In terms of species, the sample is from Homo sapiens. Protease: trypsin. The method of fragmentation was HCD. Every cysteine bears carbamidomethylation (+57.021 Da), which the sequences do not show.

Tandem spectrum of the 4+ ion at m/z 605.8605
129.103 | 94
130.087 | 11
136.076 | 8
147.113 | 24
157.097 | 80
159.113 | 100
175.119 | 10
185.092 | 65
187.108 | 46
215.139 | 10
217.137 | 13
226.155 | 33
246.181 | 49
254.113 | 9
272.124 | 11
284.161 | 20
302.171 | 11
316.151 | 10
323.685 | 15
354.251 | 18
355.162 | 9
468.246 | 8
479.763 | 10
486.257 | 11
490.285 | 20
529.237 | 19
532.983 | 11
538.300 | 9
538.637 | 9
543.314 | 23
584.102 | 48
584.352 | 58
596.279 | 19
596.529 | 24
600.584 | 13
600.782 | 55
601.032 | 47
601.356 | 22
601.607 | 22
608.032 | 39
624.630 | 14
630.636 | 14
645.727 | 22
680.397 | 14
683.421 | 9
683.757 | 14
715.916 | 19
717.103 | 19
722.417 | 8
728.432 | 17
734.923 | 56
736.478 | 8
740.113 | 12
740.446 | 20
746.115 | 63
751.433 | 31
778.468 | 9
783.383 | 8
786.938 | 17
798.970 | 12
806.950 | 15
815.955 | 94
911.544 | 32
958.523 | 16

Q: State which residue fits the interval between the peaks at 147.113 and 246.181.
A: Taking the difference yields 99.068, in agreement with valine (V), residue mass 99.068.

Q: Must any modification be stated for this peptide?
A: None to report.

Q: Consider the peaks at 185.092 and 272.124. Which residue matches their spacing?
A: The peaks are 87.032 apart, matching serine (S) with residue mass 87.032.

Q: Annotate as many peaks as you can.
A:
| m/z | ion |
|---|---|
| 147.113 | y1 +K |
| 246.181 | y2 +V |
| 543.314 | y5 +PAE |
| 728.432 | y7 +GK |
| 958.523 | y9 +TE |
| 479.763 | y9++ |
| 734.923 | y14++ |
| 490.285 | y14+++ |
| 798.970 | y15++ +K |
| 532.983 | y15+++ |
| 911.544 | y17++ +PK |
| 608.032 | y17+++ |
| 645.727 | y18+++ +L |
| 683.421 | y19+++ +L |
| 717.103 | y20+++ +T |
| 746.115 | y21+++ +S |
| 778.468 | y22+++ +P |
| 584.102 | y22++++ |
| 185.092 | b2 +SP |
| 272.124 | b3 +S |
| 486.257 | b5 +TL |
| 129.103 | y1-H2O |
| 130.087 | y1-NH3 |
| 254.113 | b3-H2O |
| 355.162 | b4-H2O |
| 468.246 | b5-H2O |
| 157.097 | a2 |
| 601.356 | p-H2O++++ |
| 601.607 | p-NH3++++ |
| 215.139 | internal-TL |
| 226.155 | internal-PK |
| 284.161 | internal-STL-H2O |
| 302.171 | internal-STL |
| 354.251 | internal-PKK |
| 584.352 | y22++++ 13C |
| 683.757 | y19+++ 13C |

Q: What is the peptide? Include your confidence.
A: SPSTLLPKKPTAIKTEGKPAEVK [0.99]